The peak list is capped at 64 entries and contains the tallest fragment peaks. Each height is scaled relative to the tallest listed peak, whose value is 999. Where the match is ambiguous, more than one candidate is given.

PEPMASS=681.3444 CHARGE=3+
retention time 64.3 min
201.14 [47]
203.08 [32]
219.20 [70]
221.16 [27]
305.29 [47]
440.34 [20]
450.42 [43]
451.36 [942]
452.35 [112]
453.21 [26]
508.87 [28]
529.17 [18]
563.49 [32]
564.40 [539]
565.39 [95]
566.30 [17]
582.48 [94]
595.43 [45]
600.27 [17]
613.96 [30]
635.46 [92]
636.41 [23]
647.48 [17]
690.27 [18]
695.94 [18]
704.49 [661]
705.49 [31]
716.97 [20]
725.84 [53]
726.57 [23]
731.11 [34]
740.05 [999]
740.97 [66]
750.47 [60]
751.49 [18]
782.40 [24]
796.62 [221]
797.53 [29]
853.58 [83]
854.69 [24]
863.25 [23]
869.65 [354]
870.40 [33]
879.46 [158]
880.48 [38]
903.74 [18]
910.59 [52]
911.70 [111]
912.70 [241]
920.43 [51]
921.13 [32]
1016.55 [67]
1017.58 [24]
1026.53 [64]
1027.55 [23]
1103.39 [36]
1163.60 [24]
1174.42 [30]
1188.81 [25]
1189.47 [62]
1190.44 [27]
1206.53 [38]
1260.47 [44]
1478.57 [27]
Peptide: [iTRAQ8plex]-M[Oxidation]VSSEDHGEDALK[iTRAQ8plex]
Confidence: 80%
Alternative assignments: [iTRAQ8plex]-M[Oxidation]VSSEDGHEDALK[iTRAQ8plex] 20%
Observed mass: 2041.011 Da
What each peak is (top candidate): 451.36 -> y1; 564.40 -> y2; 565.39 -> y2 13C; 582.48 -> b8(2+); 635.46 -> y3; 636.41 -> y3 13C; 704.49 -> b10(2+); 740.05 -> b11(2+); 750.47 -> y4; 751.49 -> y4 13C; 796.62 -> b12(2+); 879.46 -> y5; 880.48 -> y5 13C; 1163.60 -> b8; 1478.57 -> b11

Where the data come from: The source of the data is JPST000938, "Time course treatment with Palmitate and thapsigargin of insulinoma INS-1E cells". In terms of species, the sample is from Rattus rattus. Recorded for this sample: material: INS-1E insulinoma cells; strain: INS-1E. Protease: trypsin. Tandem mass spectra were obtained on LTQ Orbitrap Velos by means of CID fragmentation. Fragment tolerance: 0.5 m/z.